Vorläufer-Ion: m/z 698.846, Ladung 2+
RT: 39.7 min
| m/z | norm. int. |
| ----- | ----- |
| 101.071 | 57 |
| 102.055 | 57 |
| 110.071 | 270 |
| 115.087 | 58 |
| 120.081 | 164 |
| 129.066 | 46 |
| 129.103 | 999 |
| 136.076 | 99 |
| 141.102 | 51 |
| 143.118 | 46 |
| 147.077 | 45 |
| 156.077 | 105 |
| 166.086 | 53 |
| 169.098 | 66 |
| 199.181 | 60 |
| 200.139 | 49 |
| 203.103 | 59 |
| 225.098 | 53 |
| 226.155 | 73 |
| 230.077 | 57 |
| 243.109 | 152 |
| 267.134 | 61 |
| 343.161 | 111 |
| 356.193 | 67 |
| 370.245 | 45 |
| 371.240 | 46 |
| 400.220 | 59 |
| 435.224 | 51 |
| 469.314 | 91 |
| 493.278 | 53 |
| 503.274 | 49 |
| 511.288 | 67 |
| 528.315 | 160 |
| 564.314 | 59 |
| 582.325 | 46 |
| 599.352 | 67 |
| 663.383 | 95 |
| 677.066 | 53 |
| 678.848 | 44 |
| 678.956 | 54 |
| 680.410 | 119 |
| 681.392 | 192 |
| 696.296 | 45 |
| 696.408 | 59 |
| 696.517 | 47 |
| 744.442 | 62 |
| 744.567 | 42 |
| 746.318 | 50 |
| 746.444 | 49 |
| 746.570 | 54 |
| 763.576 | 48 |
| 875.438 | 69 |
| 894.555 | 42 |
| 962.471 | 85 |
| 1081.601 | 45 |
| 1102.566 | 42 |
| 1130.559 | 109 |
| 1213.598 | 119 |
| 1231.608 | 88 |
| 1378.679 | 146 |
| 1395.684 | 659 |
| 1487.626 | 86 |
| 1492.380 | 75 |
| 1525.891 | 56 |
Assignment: RAFQKEDSPATF - probable
Modified residues: none
Elemental formula: C62H93N17O20
Calculated monoisotopic mass: 1395.6783 Da
Intensity explained: 16%
Bond coverage: 5 of 11
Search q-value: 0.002
Source protein: Ubiquitin carboxyl-terminal hydrolase 33 (USP33, Q8TEY7)
Location: 836-847
Organism: Homo sapiens
Stretches of unproven order: R1-Q4, K5-D7, P9-A10
Explained peaks: 166.086 is y1; 267.134 is y2; 435.224 is y4; 503.274 is b4; 875.438 is b7; 962.471 is b8; 1130.559 is b10; 1231.608 is b11; 1213.598 is b11-H2O; 1102.566 is a10; 101.071 is immonium Q; 102.055 is immonium E; 120.081 is immonium F

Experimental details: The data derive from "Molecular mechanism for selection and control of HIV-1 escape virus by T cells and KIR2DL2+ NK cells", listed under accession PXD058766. Species in the dataset: Homo sapiens and Human immunodeficiency virus 1. Sample details: strain: CD4.221-C*12:02; material: B lymphoblastoid cells; treatment: HIV-1 NL4-3 PolV472A infection; genotype: virus Pol V472A mutant; time: 3 days post infection; extract: HLA class I peptides (W6/32 immunoprecipitation); fraction: even fraction pool. Digestion enzyme: none used. Mass spectrometer: Q Exactive HF.